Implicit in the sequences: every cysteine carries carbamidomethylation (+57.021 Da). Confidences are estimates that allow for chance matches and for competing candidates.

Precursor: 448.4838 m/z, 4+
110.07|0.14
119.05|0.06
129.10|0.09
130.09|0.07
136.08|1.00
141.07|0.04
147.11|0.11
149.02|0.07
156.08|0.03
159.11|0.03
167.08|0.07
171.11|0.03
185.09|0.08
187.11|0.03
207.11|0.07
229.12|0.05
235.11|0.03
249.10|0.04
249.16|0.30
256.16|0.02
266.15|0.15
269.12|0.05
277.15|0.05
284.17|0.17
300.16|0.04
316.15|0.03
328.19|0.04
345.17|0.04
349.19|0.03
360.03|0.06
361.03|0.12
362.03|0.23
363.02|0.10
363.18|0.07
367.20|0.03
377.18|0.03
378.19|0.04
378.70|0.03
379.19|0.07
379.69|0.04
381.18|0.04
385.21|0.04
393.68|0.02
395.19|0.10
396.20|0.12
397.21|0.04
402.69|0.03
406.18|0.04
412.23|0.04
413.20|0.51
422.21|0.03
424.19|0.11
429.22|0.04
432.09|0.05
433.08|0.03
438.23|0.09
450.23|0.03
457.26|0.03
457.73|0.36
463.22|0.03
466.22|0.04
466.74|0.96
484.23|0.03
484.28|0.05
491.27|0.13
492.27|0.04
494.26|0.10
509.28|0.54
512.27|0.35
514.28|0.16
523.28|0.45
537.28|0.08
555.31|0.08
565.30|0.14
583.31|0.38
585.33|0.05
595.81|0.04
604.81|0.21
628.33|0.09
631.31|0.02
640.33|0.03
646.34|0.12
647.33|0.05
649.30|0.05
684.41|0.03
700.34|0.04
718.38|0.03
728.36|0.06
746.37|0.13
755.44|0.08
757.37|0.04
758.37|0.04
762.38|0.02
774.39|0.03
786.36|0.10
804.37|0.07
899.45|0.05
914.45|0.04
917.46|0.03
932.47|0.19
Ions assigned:
ion	m/z
y1 +K	147.11
y2 +H	284.17
y3 +Q	412.23
y4 +P	509.28
y5 +H	646.34
y6 +Q	774.39
y7^2 +T	438.23
y8 +G	932.47
y8^2	466.74
y9^2 +I	523.28
y9^3	349.19
y10^2 +Y	604.81
y11^2 +A	640.33
y15^3	565.30
b2 +PS	185.09
b4 +VE	413.20
b5 +V	512.27
b6 +A	583.31
b7 +Y	746.37
y1-H2O	129.10
y1-NH3	130.09
y4-H2O	491.27
y6-NH3	757.37
y6-NH3^2	379.19
y7-H2O^2	429.22
y8-H2O	914.45
y8-H2O^2	457.73
y9-H2O^2	514.28
y10-H2O^2	595.81
b2-H2O	167.08
b3-H2O	266.15
b4-H2O	395.19
b5-H2O	494.26
b7-H2O	728.36
a3	256.16
a4	385.21
a5	484.28
a6	555.31
a7	718.38
internal SV-CO	159.11
internal VA	171.11
internal SV	187.11
internal AY-CO	207.11
internal VE	229.12
internal AY	235.11
internal YI-CO	249.16
internal YI	277.15
internal EVA	300.16
internal SVE	316.15
internal VEV	328.19
internal QHP	363.18
internal GTQH	424.19
internal EVAY	463.22
imm(H)	110.07
imm(Y)	136.08
Assignment: PSVEVAYIGTQHPQHK
Posterior probability: 99%
Also possible: none
Theoretical neutral mass: 1789.9111 Da; Explained intensity: 78%; Backbone bonds with an ion: 14 of 15; Protein's organism: Homo sapiens; Observed mass: 1789.906 Da

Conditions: Organism: Homo sapiens. Fragment ions were generated by HCD.